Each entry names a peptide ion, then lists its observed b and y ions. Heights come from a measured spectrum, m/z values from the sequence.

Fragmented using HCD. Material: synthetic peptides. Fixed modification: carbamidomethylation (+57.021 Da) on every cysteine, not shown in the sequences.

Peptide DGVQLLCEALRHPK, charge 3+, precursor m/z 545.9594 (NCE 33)
147.113 15 y1
173.056 15 b2
191.116 3 y3++
244.166 38 y2
269.166 1 y4++
272.124 19 b3
381.224 2 y3
400.183 5 b4
425.748 2 y7++
505.764 27 y8++
513.267 6 b5
562.306 49 y9++
618.848 71 y10++
628.327 2 b11++
682.877 100 y11++
721.447 3 y6
732.411 7 y12++
760.922 2 y13++
850.489 4 y7
1010.520 5 y8
1123.604 2 y9

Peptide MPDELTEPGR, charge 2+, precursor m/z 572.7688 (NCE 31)
175.119 6 y1
229.101 6 b2
329.193 46 y3
344.127 10 b3
458.236 13 y4
473.170 12 b4
507.249 100 y9++
559.283 52 y5
586.254 8 b5
672.367 37 y6
801.410 33 y7
816.344 2 b7
916.437 56 y8
1013.490 44 y9

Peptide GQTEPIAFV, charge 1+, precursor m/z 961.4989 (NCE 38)
186.087 100 b2
265.155 31 y2
287.135 46 b3
336.192 9 y3
416.178 9 b4
513.230 3 b5
546.329 17 y5
697.352 4 b7

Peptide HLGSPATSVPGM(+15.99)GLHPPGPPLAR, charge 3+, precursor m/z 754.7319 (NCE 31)
175.119 14 y1
251.150 77 b2
308.172 8 b3
354.214 5 y7++
395.204 24 b4
402.740 39 y8++
471.269 10 y9++
563.294 5 b6
610.367 3 y6
629.840 2 y12++
664.341 3 b7
706.877 33 y14++
729.862 21 b15++
751.373 5 b8
756.411 4 y15++
778.388 3 b16++
799.927 5 y16++
804.473 100 y8
850.442 23 b9
850.451 23 y17++
885.970 2 y18++
934.496 19 y19++
941.532 10 y9
978.012 4 y20++
1006.523 27 y21++
1063.065 5 y22++
1111.637 2 y11
1208.573 9 b13
1258.672 5 y12
1321.657 8 b14
1412.747 16 y14
1458.716 3 b15

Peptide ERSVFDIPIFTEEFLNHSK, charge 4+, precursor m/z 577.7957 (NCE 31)
147.113 3 y1
234.145 4 y2
286.151 2 b2
299.669 1 y5++
367.677 1 b6++
371.204 6 y3
373.203 2 y6++
437.725 1 y7++
472.251 8 b4
472.745 1 b8++
485.247 9 y4
487.917 17 y12+++
502.246 1 y8++
552.770 5 y9++
598.331 8 y5
619.320 3 b5
626.304 17 y10++
682.846 6 y11++
731.372 29 y12++
734.347 100 b6
745.399 8 y6
787.914 1 y13++
847.431 23 b7
874.442 7 y7
1003.484 7 y8
1057.568 1 b9
1104.532 8 y9
1251.600 12 y10
1364.684 1 y11

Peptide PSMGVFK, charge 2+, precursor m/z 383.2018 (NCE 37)
147.113 63 y1
185.092 30 b2
294.181 100 y2
316.133 7 b3
373.154 23 b4
393.250 6 y3
450.271 20 y4
472.222 2 b5
581.312 10 y5
668.344 19 y6

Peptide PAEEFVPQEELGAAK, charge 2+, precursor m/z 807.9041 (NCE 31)
147.113 4 y1
169.097 14 b2
218.150 3 y2
289.187 2 y3
298.140 25 b3
346.208 6 y4
427.182 21 b4
459.293 5 y5
471.748 4 y9++
574.251 28 b5
588.335 4 y6
673.319 18 b6
717.378 4 y7
845.436 3 y8
942.489 100 y9
1041.557 15 y10
1188.626 11 y11
1317.668 5 y12
1446.711 5 y13

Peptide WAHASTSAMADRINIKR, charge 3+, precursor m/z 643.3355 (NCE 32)
175.119 25 y1
258.124 3 b2
303.214 1 y2
395.183 26 b3
400.267 16 y6++
416.298 1 y3
457.780 1 y7++
466.220 5 b4
493.299 1 y8++
530.341 1 y4
553.252 1 b5
558.819 2 y9++
637.854 7 y11++
654.299 1 b6
688.377 12 y12++
731.893 71 y13++
756.854 1 b14++
767.412 100 y14++
799.526 1 y6
813.396 1 b15++
835.941 31 y15++
871.460 11 y16++
877.444 1 b16++